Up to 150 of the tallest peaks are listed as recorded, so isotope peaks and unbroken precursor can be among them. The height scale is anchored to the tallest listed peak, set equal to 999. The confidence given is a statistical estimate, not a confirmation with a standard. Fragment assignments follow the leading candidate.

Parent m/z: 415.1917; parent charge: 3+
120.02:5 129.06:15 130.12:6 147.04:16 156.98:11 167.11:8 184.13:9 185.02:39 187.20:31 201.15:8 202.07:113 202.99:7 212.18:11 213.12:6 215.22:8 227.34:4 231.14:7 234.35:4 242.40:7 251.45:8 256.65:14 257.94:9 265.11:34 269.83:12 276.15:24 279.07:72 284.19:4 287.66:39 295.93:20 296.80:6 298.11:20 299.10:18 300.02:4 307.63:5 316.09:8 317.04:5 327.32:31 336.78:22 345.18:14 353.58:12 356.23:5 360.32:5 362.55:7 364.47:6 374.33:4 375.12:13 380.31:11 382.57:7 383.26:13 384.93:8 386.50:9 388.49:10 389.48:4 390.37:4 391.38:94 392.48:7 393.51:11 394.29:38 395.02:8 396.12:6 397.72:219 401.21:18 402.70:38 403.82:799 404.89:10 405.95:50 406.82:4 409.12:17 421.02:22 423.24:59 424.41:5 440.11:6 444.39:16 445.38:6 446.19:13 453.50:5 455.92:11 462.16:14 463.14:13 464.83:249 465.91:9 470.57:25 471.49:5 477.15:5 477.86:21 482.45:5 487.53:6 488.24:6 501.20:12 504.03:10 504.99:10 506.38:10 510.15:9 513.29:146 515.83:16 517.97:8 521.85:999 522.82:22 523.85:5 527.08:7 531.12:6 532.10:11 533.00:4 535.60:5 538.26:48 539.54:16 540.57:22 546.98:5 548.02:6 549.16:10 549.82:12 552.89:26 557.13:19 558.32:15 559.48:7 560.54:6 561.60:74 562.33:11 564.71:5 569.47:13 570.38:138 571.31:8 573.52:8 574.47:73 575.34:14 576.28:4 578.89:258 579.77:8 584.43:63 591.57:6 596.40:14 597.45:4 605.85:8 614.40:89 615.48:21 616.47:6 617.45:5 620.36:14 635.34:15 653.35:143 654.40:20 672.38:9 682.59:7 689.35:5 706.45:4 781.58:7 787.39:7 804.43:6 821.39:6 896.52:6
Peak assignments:
  276.15 y2+ +EK
  423.24 y3+ +F
  538.26 y4+ +D
  653.35 y5+ +D
  327.32 y5++
  391.38 y6++ +K
  464.83 y7++ +F
  521.85 y8++ +N
  578.89 y9++ +N
  202.07 b2+ +SN
  185.02 b2-NH3+
  424.41 y3+ M+1
  654.40 y5+ M+1
Interpretation: SNNFKDDFEK (0.99)
PTMs: none
Formula: C54H78N14O20
Calculated monoisotopic mass: 1242.5517 Da
Explained intensity: 40%
From protein: Elastin-binding protein EbpS (ebpS, A6QH29)
Protein positions: 2-11
Stretches of unproven order: E9-K10

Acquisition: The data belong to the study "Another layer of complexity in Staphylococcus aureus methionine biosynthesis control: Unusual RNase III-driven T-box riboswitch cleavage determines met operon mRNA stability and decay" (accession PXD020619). This sample is of Staphylococcus aureus subsp. aureus str. Newman origin. Glass-bead lysis, TCEP reduction, iodoacetamide alkylation, tryptic in-solution digest, C18 ZipTip desalting; nanoLC (20 cm C18, 180 min acetonitrile gradient) on Orbitrap Elite/Velos Pro, full scan at 60,000 resolution, top-20 CID MS/MS in ion trap. Digested with trypsin. Fragmentation mode: CID. The fragment scans are low resolution (about ±0.5 m/z).